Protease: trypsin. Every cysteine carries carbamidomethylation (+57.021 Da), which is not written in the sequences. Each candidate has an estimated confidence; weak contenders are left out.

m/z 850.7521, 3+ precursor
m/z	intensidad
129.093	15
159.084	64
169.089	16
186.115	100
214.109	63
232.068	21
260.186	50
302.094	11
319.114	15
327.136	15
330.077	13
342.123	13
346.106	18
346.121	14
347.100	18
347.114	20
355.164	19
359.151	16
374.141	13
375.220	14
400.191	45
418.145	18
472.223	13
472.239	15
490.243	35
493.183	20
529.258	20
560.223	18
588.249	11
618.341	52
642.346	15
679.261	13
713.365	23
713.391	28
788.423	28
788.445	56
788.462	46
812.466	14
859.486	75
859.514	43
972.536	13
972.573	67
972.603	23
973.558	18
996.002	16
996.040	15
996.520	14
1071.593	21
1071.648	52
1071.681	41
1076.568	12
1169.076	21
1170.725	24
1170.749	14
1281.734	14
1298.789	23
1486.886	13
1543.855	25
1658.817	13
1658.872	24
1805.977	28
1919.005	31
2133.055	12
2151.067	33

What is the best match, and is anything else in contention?
NVWCANFN[+0.9840]GGMQVVLAGIKDDLK - 90%

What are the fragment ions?
375.22  y3
400.19  b3
472.24  y4-H2O
490.24  y4
493.18  internal CANF
560.22  b4
618.34  y5
788.45  y7
859.49  y8
972.57  y9
996.00  y19(2+)
1071.65  y10
1169.08  y21(2+)
1170.73  y11
1281.73  y12-NH3
1298.79  y12
1543.86  y15
1658.87  y16
1805.98  y17
2133.06  y20-H2O
2151.07  y20

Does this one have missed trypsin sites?
The count is 1, after K19.

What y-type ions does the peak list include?
y3, y4, y5, y7, y8, y9, y10, y11, y12, y15, y16, y17, y19, y20 and y21.